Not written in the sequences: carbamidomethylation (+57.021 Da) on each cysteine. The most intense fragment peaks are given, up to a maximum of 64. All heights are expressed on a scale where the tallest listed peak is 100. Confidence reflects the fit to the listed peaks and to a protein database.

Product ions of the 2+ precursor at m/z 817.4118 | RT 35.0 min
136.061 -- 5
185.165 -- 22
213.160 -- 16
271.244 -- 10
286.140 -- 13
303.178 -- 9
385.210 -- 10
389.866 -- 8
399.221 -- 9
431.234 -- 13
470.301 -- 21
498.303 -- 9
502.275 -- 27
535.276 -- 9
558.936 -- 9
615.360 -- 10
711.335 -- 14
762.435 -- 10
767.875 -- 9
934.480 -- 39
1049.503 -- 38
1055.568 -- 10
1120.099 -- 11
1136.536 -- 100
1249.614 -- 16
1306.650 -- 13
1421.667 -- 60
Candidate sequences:
- VLDGLSDGDFLAQQR (0.99)
Modified residues: none
Molecular formula: C70H112N20O25
Calculated mass: 1632.8107 Da
Mass error: -1.0 ppm
Explained intensity: 82%
Cleavages seen: 12 of 14
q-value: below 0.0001
Organism: Ferrimicrobium acidiphilum
Ion assignments:
185.165  a2
213.160  b2
286.140  int(LDG)
303.178  y2
385.210  b4
399.221  int(LDGL)
431.234  y3
502.275  y4
615.360  y5
711.335  y13 2+
762.435  y6
767.875  y14 2+
934.480  y8
1049.503  y9
1136.536  y10
1249.614  y11
1306.650  y12
1421.667  y13

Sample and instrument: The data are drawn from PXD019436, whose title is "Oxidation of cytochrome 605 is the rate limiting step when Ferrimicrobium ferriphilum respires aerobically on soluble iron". The biological material was derived from Ferrimicrobium acidiphilum DSM 19497. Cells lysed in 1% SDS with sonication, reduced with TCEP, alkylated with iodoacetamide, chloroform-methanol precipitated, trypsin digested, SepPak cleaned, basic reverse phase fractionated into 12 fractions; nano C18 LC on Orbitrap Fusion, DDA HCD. The peptides result from digestion with trypsin. Which instrument and fragmentation? Orbitrap Fusion and HCD.